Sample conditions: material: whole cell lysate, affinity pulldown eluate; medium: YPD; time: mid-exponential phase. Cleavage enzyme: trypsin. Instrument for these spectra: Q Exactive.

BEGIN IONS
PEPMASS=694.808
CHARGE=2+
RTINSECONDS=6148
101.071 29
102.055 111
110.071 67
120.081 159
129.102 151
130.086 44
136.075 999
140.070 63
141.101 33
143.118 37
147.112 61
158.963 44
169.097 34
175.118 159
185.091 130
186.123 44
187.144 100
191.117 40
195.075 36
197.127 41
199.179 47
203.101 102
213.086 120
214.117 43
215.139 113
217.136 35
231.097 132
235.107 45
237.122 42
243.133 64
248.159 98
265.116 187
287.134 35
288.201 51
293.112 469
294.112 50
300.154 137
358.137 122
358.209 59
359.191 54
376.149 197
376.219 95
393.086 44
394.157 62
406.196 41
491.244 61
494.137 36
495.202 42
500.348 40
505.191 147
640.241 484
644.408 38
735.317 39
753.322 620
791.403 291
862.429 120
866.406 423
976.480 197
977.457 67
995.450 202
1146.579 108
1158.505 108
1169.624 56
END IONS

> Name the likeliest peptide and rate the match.
1) ETYEIIC[Methylthio]DQTK (0.99)

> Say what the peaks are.
imm(Q): 101.071
a1: 102.055
y1-18: 129.102
y1-17: 130.086
imm(Y): 136.075
y1: 147.112
a2: 203.101
b2-18: 213.086
b2: 231.097
internal TY-28: 237.122
y2: 248.159
internal TY: 265.116
internal YE: 293.112
y3-18: 358.209
y3-17: 359.191
b3-18: 376.149
y3: 376.219
internal C[Methylthio]DQ: 393.086
b3: 394.157
internal YEI: 406.196
y4: 491.244
internal C[Methylthio]DQT: 494.137
b4-18: 505.191
y5: 640.241
y6-18: 735.317
y6: 753.322
y7: 866.406
y8: 995.450
y9: 1158.505
Probably co-isolated: LEGLNAPENYIR (2+), giving y1 175.118, b2 243.133, y2 288.201, b3 300.154, y6 791.403, y8 976.480, y10 1146.579